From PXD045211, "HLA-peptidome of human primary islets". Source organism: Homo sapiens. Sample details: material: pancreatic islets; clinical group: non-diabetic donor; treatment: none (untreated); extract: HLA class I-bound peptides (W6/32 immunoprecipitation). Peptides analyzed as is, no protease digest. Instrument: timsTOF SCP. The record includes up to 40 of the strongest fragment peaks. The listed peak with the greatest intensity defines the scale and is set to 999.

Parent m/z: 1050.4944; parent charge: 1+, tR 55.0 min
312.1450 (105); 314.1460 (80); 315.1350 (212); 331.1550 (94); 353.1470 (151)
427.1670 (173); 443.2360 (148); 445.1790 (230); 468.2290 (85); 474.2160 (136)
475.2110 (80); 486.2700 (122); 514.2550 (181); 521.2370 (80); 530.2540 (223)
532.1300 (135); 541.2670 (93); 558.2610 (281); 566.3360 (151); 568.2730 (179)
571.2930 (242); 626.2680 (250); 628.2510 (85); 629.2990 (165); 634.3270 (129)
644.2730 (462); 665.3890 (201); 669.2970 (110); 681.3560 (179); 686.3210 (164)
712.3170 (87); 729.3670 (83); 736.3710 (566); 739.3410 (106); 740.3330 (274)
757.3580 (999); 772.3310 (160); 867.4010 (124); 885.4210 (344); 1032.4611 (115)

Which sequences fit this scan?
AQDPTMLQF (98%)

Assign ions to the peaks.
757.3580 = b7, 736.3710 = y6, 644.2730 = b6, 885.4210 = b8, 740.3330 = b7-17, 626.2680 = b6-18, 571.2930 = internal-PTMLQ, 445.1790 = internal-DPTM, 315.1350 = b3, 443.2360 = internal-PTML, 867.4010 = b8-18, 739.3410 = b7-18, 729.3670 = a7, 521.2370 = y4-17

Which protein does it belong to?
Cingulin (CGN, Q9P2M7), residues 284 to 292.

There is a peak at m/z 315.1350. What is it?
m/z 315.1350 represents b3, namely the first 3 residues (AQD), charge 1+.

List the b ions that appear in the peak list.
b3, b6, b7 and b8.

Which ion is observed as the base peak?
The ion observed at m/z 757.3580 is b7. It represents the first 7 residues (AQDPTML), charge 1+.